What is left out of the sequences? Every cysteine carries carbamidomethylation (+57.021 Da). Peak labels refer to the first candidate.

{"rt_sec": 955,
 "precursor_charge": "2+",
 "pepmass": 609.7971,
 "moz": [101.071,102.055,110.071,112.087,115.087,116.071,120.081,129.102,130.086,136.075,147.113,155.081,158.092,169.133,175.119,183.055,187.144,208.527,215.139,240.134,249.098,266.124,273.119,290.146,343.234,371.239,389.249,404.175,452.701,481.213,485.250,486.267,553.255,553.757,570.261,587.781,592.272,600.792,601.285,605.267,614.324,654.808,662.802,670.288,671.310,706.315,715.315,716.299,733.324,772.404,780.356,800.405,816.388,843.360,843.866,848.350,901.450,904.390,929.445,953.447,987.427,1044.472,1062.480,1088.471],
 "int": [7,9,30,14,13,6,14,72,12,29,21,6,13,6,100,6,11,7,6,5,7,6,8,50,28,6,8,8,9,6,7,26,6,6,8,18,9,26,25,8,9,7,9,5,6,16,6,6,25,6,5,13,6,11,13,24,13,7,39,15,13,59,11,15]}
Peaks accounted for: 175.119 y(1); 290.146 y(2); 605.267 y(4); 733.324 y(5); 848.350 y(6); 553.255 y(8)^2; 215.139 b(2); 371.239 b(3); 486.267 b(4); 614.324 b(5); 800.405 b(6); 929.445 b(7); 1044.472 b(8); 158.092 y(1)-17; 273.119 y(2)-17; 715.315 y(5)-18; 716.299 y(5)-17; 987.427 y(7)-17; 1088.471 y(8)-17; 187.144 a(2); 772.404 a(6); 901.450 a(7); 600.792 precursor-18^2; 601.285 precursor-17^2; 101.071 Q immonium; 102.055 E immonium; 112.087 R-17 immonium; 553.757 y(8)^2 iso1
Candidate: LTRDQWEDR (99%)
PTMs: none
Calculated monoisotopic mass: 1217.5789 Da
Precursor error: +0.6 ppm
Explained intensity: 55%
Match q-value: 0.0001
From protein: Ezrin (EZR, P15311)
Taxon: Homo sapiens

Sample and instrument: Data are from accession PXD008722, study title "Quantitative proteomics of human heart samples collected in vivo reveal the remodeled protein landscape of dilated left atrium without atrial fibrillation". This sample is of Homo sapiens origin. Sample conditions: material: right atrium biopsy; clinical group: mitral valve regurgitation; fraction: 2. Enzymatic digestion was performed using trypsin. The instrument in this experiment was Q Exactive; ions were fragmented by HCD.